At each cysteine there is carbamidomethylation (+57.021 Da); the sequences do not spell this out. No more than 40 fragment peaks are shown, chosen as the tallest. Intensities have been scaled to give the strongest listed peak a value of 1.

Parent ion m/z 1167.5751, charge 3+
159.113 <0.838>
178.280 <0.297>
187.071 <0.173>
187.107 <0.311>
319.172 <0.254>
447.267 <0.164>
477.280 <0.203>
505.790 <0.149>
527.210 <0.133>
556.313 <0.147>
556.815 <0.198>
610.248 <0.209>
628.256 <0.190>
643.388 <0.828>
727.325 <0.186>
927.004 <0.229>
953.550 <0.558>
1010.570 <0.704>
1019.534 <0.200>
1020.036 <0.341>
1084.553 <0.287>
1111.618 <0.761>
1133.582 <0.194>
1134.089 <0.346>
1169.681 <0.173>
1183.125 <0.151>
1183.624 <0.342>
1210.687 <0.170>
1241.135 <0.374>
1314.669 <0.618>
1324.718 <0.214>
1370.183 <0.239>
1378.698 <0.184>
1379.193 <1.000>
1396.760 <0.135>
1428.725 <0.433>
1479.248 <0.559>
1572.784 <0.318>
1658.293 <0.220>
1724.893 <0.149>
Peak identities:
319.172 → y3 +GSR
447.267 → y4 +K
643.388 → y6 +PV
953.550 → y10
477.280 → y10 2+
1010.570 → y11 +G
505.790 → y11 2+
1111.618 → y12 +T
556.313 → y12 2+
1210.687 → y13 +V
1324.718 → y14 +N
1019.534 → y22 2+
1133.582 → y24 2+ +VE
1183.125 → y25 2+ +V
1378.698 → y28 2+ +EFD
187.107 → b2 +SV
1370.183 → y28-NH3 2+
527.210 → b6-H2O
628.256 → b7-H2O
727.325 → b8-H2O
159.113 → a2
187.071 → int GE
556.815 → y12 2+ isotope
1020.036 → y22 2+ isotope
1134.089 → y24 2+ isotope
1183.624 → y25 2+ isotope
ID: SVGDGETVEFDVVEGEKGAEAANVTGPGGVPVKGSR
Confidence: 0.90
Lower-ranked matches: none found
PTMs: none
Explained intensity: 62%
Order taken from the database: S1-V2, G3-V8, E9-D11, V13-E14, G15-A22, P27-V30, P31-V32, G34-R36

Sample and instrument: Species sampled: Mus musculus. The sample: material: chromatoid body from testis; genotype: Smg6 germ-cell conditional knockout (Ngn3-Cre); extract: DDX4 immunoprecipitation (chromatoid body isolation). Proteolysis was carried out with trypsin. For these measurements the instrument was LTQ Orbitrap Elite and fragmentation was done by HCD.